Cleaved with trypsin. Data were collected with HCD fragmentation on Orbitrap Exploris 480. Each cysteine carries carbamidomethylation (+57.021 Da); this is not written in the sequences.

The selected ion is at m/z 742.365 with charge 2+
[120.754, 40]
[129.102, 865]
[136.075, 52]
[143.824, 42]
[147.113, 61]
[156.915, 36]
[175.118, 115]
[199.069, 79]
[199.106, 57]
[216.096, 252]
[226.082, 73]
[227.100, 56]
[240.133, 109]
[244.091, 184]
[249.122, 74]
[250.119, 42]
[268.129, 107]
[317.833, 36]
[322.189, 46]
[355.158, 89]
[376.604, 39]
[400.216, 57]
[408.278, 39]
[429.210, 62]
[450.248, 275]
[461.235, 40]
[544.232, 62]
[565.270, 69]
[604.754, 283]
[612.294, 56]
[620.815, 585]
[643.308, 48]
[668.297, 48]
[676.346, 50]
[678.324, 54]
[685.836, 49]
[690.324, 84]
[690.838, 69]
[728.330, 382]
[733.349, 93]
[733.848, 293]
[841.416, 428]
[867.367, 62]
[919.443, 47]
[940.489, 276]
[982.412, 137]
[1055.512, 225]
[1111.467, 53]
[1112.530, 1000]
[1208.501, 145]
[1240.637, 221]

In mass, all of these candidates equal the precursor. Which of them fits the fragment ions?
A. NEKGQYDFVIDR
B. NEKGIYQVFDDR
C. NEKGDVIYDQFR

C (NEKGDVIYDQFR). Matched b and y ions: 8 for A, 7 for B and 16 for C.

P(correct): 0.99
Peak labels: 136.075 is immonium Y, 175.118 is y(1), 216.096 is a(2), 226.082 is b(2)-H2O, 244.091 is b(2), 322.189 is y(2), 355.158 is b(3)-NH3, 400.216 is KGDV internal, 429.210 is b(4), 450.248 is y(3), 544.232 is b(5), 565.270 is y(4), 612.294 is y(10)-NH3²⁺, 620.815 is y(10)²⁺, 643.308 is b(6), 676.346 is y(11)-H2O²⁺, 728.330 is y(5), 733.349 is p-H2O²⁺, 733.848 is p-NH3²⁺, 841.416 is y(6), 919.443 is b(8), 940.489 is y(7), 1055.512 is y(8), 1112.530 is y(9), 1240.637 is y(10)